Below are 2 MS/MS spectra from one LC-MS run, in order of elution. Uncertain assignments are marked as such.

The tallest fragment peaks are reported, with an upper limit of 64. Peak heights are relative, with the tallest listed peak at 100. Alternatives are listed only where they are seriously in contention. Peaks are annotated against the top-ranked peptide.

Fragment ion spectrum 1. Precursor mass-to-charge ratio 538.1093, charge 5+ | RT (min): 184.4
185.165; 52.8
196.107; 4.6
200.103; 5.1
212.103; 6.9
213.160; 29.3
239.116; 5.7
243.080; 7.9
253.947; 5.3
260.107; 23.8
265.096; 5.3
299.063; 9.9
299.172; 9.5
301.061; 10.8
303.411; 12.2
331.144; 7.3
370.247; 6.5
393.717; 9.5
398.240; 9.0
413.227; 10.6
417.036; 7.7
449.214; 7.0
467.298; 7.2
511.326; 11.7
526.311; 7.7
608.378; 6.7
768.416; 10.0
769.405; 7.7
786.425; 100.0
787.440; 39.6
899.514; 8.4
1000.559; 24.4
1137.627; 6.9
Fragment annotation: [(413.227, "y3"), (526.311, "y4"), (786.425, "y6"), (393.717, "y6++"), (899.514, "y7"), (1000.559, "y8"), (1137.627, "y9"), (768.416, "y13++"), (213.160, "b2"), (511.326, "b6"), (608.378, "b7"), (769.405, "y6-NH3"), (185.165, "a2"), (200.103, "int. QA"), (212.103, "int. GGP"), (239.116, "int. HT"), (260.107, "int. MQ"), (299.172, "int. QAV"), (331.144, "int. MQA")]
What it could be:
- LVLAGGPLGLMQAVLDHTIPYLHTR isolated at M+1 [85%]
Calculated mass: 2684.4836 Da; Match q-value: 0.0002; Taxon: Felis catus

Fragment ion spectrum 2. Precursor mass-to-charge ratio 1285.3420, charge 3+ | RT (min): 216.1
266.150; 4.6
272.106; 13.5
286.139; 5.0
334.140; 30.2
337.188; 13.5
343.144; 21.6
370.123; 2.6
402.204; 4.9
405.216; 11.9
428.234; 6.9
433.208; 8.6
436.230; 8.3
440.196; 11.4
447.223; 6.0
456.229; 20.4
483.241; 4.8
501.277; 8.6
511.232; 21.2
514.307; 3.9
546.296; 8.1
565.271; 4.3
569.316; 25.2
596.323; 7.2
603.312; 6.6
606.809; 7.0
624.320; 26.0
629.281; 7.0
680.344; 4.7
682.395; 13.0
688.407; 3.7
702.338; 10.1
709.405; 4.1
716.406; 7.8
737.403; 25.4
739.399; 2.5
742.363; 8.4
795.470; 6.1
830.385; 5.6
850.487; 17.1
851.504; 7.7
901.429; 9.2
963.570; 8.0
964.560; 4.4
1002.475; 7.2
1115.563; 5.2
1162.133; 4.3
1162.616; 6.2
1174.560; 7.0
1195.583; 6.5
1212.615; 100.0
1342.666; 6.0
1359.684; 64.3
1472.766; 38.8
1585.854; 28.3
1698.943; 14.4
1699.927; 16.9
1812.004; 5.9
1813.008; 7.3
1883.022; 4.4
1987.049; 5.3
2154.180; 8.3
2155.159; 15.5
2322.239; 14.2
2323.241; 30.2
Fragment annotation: no ion series assigned
What it could be: no confident match

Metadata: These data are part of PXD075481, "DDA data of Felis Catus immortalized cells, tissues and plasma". Source organism: Felis catus. Tissue homogenized in 8 M urea, reduced (TCEP), alkylated (iodoacetamide), trypsin digested, C18 cleaned; nanoLC DDA on Q Exactive HF, mostly 4 h gradients, three replicate runs per tissue. The proteins underwent trypsin digestion. For these measurements the instrument was Q Exactive HF and fragmentation was done by HCD.